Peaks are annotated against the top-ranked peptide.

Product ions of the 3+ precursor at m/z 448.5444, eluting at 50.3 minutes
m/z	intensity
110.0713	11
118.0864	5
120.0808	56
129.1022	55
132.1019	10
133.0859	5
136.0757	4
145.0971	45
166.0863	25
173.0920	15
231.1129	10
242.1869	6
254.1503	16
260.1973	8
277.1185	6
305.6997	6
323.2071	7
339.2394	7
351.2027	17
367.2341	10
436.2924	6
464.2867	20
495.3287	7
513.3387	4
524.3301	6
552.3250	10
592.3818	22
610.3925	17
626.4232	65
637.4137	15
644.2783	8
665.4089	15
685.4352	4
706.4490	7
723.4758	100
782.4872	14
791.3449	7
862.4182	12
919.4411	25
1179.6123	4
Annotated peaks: 166.0863 y1, 862.4182 b7, 919.4411 b8, 277.1185 y2-NH3, 110.0713 Imm-H, 120.0808 Imm-F
Leading candidate: KFFTSHNGMQF - strong
Formula: C62H86N16O16S
Monoisotopic mass: 1342.6128 Da
Share of listed intensity explained: 19%
Bond coverage: 3 of 10
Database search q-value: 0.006
Neutral mass: 1342.611 Da
Order not shown by the fragments: K1-N7, M9-Q10

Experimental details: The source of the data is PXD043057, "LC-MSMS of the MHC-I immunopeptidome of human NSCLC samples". The analysed material came from Homo sapiens. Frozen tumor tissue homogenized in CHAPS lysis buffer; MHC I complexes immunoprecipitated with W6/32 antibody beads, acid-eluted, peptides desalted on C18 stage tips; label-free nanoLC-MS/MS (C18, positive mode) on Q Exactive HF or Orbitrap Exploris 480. Sample conditions: material: lung tumor tissue; clinical group: non-small cell lung carcinoma; extract: MHC class I immunoprecipitation (W6/32), eluted peptides. The peptides went into the measurement without being digested by a protease.